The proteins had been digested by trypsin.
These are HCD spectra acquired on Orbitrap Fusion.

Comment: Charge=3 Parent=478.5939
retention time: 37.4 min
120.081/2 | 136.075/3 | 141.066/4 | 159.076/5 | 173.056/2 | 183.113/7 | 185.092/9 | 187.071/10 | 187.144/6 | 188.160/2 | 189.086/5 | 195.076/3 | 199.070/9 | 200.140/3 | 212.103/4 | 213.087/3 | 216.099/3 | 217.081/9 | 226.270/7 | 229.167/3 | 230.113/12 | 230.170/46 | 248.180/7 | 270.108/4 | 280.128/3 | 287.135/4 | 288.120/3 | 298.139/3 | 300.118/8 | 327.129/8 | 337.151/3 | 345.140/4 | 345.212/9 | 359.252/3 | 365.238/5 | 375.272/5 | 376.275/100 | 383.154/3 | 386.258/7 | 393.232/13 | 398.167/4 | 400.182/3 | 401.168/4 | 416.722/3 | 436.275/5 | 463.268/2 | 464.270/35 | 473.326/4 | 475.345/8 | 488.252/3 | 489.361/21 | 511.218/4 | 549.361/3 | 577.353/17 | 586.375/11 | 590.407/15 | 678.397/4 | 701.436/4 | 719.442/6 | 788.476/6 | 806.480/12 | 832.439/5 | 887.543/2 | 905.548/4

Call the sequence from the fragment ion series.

With a charge of 3+, the precursor at m/z 478.5939 amounts to 1432.760 Da as a neutral molecule.

y ions read from the C-terminal end; the starting point is water plus a proton (19.018):
y1 376.275: +357.257 = K(+229.16)
y2 489.361: +113.086 = L/I
y3 590.407: +101.046 = T
y4 719.442: +129.035 = E
y5 806.480: +87.038 = S
y6 905.548: +99.068 = V
Subtracting the last y ion from MH+: 528.22 = residues not identified by this step

We read the b series from the N-terminus, starting from a proton (1.007):
b2 185.092: +184.085 = a gap that could be P + S
b3 300.118: +115.026 = D
b4 401.168: +101.050 = T

The complement of y 905.548 lies 128.06 from b 401.168: Q

From these steps alone: [184.085]DTQVSETLK(tmt). Leu and Ile weigh the same, so both are written L.

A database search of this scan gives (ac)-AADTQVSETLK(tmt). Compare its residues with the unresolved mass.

184.085 Da is (ac)-AA, whose residues add up to 184.085.
The peptide's calculated mass is 1432.761 Da.

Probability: 99%
Assigned peaks: [(376.28, "y1"), (489.36, "y2"), (590.41, "y3"), (719.44, "y4"), (806.48, "y5"), (905.55, "y6"), (185.09, "b2"), (300.12, "b3"), (401.17, "b4"), (359.25, "y1-NH3"), (701.44, "y4-H2O"), (788.48, "y5-H2O"), (887.54, "y6-H2O"), (383.15, "b4-H2O"), (511.22, "b5-H2O"), (270.11, "int(ADT-H2O)"), (288.12, "int(ADT)"), (327.13, "int(DTQ-H2O)"), (345.14, "int(DTQ)"), (230.17, "cleaved tag")]